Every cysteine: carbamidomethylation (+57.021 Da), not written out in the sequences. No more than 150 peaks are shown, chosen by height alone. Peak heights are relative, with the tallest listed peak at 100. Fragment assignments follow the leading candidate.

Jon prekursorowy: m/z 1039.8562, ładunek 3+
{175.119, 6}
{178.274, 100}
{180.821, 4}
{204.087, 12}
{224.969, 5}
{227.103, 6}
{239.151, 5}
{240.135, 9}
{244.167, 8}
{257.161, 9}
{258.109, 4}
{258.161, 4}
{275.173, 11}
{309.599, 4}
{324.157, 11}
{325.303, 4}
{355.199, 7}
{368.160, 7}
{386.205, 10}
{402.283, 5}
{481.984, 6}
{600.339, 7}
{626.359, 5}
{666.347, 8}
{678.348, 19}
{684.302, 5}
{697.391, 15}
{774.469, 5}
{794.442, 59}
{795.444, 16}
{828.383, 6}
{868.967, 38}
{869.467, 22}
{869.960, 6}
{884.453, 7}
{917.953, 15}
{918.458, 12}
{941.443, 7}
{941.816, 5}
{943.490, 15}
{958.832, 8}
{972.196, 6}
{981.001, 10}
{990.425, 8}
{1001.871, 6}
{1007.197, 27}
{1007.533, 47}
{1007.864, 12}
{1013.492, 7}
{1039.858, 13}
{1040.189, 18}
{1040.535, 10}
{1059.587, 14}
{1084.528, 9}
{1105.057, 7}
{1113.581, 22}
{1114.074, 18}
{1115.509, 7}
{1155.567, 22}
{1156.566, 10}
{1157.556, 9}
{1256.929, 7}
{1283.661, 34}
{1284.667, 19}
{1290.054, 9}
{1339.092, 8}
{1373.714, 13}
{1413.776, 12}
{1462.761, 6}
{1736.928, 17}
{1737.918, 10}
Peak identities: 275.173 -> y2 | 600.339 -> y5 | 697.391 -> y6 | 794.442 -> y7 | 917.953 -> y16²⁺ | 257.161 -> b2 | 626.359 -> b5 | 884.453 -> b7 | 1013.492 -> b8 | 1084.528 -> b9 | 1155.567 -> b10 | 1283.661 -> b11 | 981.001 -> b17²⁺ | 386.205 -> y3-H2O | 1059.587 -> y10-H3PO4 | 1413.776 -> y13-H3PO4 | 1736.928 -> y16-H3PO4 | 868.967 -> y16-H3PO4²⁺ | 239.151 -> b2-H2O | 240.135 -> b2-NH3 | 1113.581 -> b20-H3PO4²⁺ | 1007.197 -> precursor-H3PO4³⁺ | 1039.858 -> precursor³⁺ | 227.103 -> int. PE | 258.109 -> int. EQ | 324.157 -> int. PPE | 355.199 -> int. PEK | 678.348 -> int. PPEPEK | 795.444 -> y7 isotope | 869.467 -> y16-H3PO4²⁺ isotope | 869.960 -> y16-H3PO4²⁺ 2nd isotope | 918.458 -> y16²⁺ isotope | 1007.533 -> precursor-H3PO4³⁺ isotope | 1007.864 -> precursor-H3PO4³⁺ 2nd isotope | 1040.189 -> precursor³⁺ isotope | 1040.535 -> precursor³⁺ 2nd isotope | 1114.074 -> b20-H3PO4²⁺ isotope | 1156.566 -> b10 isotope | 1157.556 -> b10 2nd isotope | 1284.667 -> b11 isotope | 1737.918 -> y16-H3PO4 isotope
Matches:
1. KQQQLEEEAAKPPEPEKPVS(+79.97)PPPVEQK | 99%
Theoretical neutral mass: 3116.5431 Da
Precursor mass error: +1.2 ppm
Neutral mass: 3116.547 Da

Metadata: Organisms in this study: Saccharomyces cerevisiae and Homo sapiens. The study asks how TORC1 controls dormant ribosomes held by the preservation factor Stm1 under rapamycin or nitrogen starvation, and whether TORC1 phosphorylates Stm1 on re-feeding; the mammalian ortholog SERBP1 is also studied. The mass spectrometer was Orbitrap Fusion Lumos.